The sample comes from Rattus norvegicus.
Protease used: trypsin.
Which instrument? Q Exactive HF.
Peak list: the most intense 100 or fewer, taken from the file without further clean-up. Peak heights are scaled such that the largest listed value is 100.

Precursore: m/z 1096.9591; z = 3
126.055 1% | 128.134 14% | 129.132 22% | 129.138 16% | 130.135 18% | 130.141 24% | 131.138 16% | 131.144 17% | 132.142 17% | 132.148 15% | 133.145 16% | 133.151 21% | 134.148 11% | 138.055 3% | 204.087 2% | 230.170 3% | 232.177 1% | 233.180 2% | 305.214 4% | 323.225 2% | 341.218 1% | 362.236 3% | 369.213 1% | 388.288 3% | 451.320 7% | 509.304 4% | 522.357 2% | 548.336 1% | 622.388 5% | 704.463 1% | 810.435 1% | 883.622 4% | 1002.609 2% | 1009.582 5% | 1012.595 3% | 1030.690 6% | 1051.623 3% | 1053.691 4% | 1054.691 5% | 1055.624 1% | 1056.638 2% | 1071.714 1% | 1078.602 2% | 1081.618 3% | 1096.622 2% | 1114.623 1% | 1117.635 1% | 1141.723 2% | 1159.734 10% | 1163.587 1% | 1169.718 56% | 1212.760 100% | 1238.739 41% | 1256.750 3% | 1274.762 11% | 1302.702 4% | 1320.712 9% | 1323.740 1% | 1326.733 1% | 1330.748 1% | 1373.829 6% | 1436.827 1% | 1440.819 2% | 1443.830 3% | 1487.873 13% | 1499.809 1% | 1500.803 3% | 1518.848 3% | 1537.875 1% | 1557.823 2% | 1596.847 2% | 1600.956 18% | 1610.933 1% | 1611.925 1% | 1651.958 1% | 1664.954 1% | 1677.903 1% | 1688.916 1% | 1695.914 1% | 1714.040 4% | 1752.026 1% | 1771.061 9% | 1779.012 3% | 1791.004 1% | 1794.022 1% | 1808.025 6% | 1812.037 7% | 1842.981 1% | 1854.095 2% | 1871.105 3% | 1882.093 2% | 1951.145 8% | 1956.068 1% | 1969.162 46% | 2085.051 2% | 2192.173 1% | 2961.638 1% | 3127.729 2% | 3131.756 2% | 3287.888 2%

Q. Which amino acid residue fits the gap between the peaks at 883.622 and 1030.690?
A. Peak-to-peak difference 147.068; matches phenylalanine (F), residue mass 147.068.

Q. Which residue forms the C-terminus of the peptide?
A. K, that is, lysine.

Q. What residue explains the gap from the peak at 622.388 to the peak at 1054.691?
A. For a gap of 432.303, the match is lysine (K) with a TMTpro tag, with residue mass 432.302.

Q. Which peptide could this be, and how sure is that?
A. [TMTpro]-GFLK[TMTpro]DC[Trioxidation]PTGILNVDEFK[TMTpro]K[TMTpro]
ID confidence: 90%

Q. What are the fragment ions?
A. 1169.718 b5 | 1969.162 y12 | 130.141 tag reporter | 129.132 tag reporter | 133.151 tag reporter | 130.135 tag reporter | 1600.956 y8 | 131.144 tag reporter | 132.142 tag reporter | 129.138 tag reporter | 131.138 tag reporter | 133.145 tag reporter | 132.148 tag reporter | 128.134 tag reporter | 1487.873 y7 | 1274.762 y5 | 134.148 tag reporter | 1159.734 y4 | 1320.712 b6 | 1771.061 y10 | 1951.145 y12-18 | 451.320 y1 | 1373.829 y6 | 1030.690 y3 | 622.388 b3 | 1054.691 b4 | 883.622 y2 | 305.214 cleaved tag | 1302.702 b6-18 | 1714.040 y9 | 509.304 b2 | 1500.803 b8-18 | 1256.750 y5-18 | 362.236 b1 | 1141.723 y4-18 | 1854.095 y11-18 | 1557.823 b9-18 | 341.218 int ILN | 369.213 int PTGI | 548.336 int K[TMTpro]D | 1688.916 b10